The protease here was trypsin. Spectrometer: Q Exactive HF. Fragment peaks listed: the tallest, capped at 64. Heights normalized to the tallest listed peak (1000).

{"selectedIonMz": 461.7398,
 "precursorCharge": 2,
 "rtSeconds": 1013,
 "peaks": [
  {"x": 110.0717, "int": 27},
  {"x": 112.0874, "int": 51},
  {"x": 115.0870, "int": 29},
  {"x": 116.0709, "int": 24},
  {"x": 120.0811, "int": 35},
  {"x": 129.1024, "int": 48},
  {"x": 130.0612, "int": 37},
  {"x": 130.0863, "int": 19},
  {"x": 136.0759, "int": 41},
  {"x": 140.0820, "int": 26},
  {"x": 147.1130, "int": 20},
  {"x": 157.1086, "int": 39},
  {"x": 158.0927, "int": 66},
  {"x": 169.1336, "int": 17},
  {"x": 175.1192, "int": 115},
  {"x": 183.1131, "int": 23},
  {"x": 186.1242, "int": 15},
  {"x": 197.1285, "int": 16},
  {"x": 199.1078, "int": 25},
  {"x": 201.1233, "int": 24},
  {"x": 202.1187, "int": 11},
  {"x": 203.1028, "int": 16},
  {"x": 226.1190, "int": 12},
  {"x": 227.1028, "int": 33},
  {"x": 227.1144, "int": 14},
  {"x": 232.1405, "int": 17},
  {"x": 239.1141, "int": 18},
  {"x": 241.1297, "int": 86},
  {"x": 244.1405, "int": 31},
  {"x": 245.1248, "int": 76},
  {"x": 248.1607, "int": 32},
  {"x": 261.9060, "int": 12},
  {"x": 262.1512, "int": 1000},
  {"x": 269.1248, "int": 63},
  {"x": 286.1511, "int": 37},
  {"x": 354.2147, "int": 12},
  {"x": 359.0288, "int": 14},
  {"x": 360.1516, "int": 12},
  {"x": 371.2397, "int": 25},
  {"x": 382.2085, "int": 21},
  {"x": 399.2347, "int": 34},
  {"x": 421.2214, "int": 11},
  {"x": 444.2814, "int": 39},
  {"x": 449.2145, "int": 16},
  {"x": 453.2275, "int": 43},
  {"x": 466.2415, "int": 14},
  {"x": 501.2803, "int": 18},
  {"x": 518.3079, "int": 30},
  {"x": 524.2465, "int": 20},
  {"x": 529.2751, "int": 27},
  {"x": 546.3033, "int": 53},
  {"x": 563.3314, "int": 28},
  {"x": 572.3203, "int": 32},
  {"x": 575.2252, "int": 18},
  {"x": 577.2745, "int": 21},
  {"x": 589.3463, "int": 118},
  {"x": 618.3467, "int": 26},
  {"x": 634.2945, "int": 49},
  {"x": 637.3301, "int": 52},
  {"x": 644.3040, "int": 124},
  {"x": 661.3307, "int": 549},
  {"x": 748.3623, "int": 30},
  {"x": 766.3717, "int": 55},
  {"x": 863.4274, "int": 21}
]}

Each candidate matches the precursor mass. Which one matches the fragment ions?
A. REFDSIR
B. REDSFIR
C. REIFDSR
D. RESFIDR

Pick C, REIFDSR.

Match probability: 0.99
Fragment ions:
m/z 175.1192: y1
m/z 262.1512: y2
m/z 524.2465: y4
m/z 637.3301: y5
m/z 766.3717: y6
m/z 286.1511: b2
m/z 399.2347: b3
m/z 546.3033: b4
m/z 661.3307: b5
m/z 748.3623: b6
m/z 157.1086: y1-H2O
m/z 158.0927: y1-NH3
m/z 244.1405: y2-H2O
m/z 245.1248: y2-NH3
m/z 360.1516: y3-NH3
m/z 269.1248: b2-NH3
m/z 382.2085: b3-NH3
m/z 529.2751: b4-NH3
m/z 644.3040: b5-NH3
m/z 371.2397: a3
m/z 518.3079: a4
m/z 453.2275: parent-NH3++
m/z 112.0874: imm R-NH3
m/z 120.0811: imm F